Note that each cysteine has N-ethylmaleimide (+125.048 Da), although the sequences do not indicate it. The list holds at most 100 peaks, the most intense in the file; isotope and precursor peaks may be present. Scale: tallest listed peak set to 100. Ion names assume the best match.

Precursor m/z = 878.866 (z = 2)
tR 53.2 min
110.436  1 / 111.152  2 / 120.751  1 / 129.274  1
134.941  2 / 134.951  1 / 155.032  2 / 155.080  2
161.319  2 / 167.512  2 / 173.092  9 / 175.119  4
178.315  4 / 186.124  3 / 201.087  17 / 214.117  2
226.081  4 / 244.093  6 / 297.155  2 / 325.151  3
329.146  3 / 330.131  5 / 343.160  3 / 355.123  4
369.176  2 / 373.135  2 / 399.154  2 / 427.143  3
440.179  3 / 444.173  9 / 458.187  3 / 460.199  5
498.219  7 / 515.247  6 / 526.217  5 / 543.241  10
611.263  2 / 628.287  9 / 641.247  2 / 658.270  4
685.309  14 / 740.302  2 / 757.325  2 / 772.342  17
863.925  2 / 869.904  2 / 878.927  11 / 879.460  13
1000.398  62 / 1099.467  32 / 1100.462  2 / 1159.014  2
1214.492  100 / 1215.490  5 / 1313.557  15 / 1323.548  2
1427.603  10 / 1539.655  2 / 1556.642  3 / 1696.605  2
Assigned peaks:
* 1214.492 = y10
* 1000.398 = y8
* 1099.467 = y9
* 772.342 = y7
* 201.087 = b2
* 1313.557 = y11
* 685.309 = y6
* 1427.603 = y12
* 543.241 = b5
* 173.092 = a2
* 628.287 = y5
* 444.173 = b4
* 515.247 = a5
* 244.093 = int. EN
* 460.199 = y3
* 330.131 = b3
* 1215.490 = y10 13C
* 526.217 = b5-17
* 658.270 = b6
* 226.081 = int. EN-18
* 175.119 = y1
* 355.123 = int. EEN-18
* 458.187 = int. ENVD
* 427.143 = b4-17
* 329.146 = int. NVD
* 1556.642 = y13
* 186.124 = int. NV-28
* 325.151 = int. ENV-18
* 343.160 = int. ENV
* 373.135 = int. EEN
* 1100.462 = y9 13C
* 611.263 = y5-17
* 155.080 = int. GP
* 641.247 = b6-17
* 214.117 = int. NV
Best match: AEENVDVCSGPAGCR
Estimated confidence: very high, 99%
Mods: only the fixed ones; Calculated monoisotopic mass: 1755.7192 Da; Intensity explained: 84%; Cleavages seen: 11 of 14; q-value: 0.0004; Neutral mass: 1755.717 Da; Stretches of unproven order: A1-E2, P11-A12, G13-C14

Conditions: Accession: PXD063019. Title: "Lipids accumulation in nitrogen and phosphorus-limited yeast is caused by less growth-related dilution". The study's record names Yarrowia lipolytica and Rhodotorula toruloides. Conditions of this sample: strain: IFO0880; material: cells; method: label-free data-dependent acquisition, Orbitrap Fusion Lumos. The digest was prepared with trypsin. Acquired with HCD fragmentation.